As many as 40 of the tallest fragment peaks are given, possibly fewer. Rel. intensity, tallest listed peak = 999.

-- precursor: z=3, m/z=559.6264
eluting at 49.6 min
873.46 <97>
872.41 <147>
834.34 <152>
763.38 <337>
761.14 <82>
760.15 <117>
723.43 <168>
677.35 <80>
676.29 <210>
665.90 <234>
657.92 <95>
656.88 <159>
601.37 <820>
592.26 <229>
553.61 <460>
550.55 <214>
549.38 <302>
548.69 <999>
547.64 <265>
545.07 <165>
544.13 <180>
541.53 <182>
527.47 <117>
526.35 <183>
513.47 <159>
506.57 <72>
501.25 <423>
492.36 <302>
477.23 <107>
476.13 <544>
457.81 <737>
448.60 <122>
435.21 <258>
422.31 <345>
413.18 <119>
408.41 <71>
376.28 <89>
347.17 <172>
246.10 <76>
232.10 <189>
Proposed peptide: K[TMT6plex]ADEGLASLSEDGR
Confidence: good
Alternatives: [TMT6plex]-KADEGLASLSEDGR - speculative
Elemental formula: C66[13C]4H118N19[15N]O27; Calculated mass: 1675.8580 Da; Precursor mass error: -0.4 ppm; Matched intensity: 60%; Bond coverage: 6 of 13; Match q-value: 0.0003; Protein match: Gamma-secretase subunit APH-1A (APH1A, Q96BI3); Location: 96-109; Protein's organism: Homo sapiens; Precursor neutral mass: 1675.857 Da; Order not fixed by the main ion series: K1-L6, L9-S10, G13-R14
What each peak is for the leading candidate: 601.37 [b10^2] | 457.81 [b7^2] | 476.13 [y4] | 553.61 [prec-18^3] | 501.25 [b8^2] | 422.31 [b6^2] | 763.38 [y7] | 492.36 [b8-18^2] | 665.90 [b11^2] | 592.26 [b10-18^2] | 676.29 [y6] | 232.10 [y2] | 526.35 [b3-18] | 347.17 [y3] | 723.43 [b12^2] | 656.88 [b11-18^2] | 834.34 [y8] | 477.23 [y4 isotope] | 677.35 [y6 isotope]

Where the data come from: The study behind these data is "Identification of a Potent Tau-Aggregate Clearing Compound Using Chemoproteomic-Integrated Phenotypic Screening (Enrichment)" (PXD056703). Sample species: Homo sapiens. Enzymatic digestion was performed using trypsin. Instrument used: Orbitrap Fusion Lumos. Fragmentation used: CID. Fragments were measured at unit resolution, so match them within 0.5 m/z.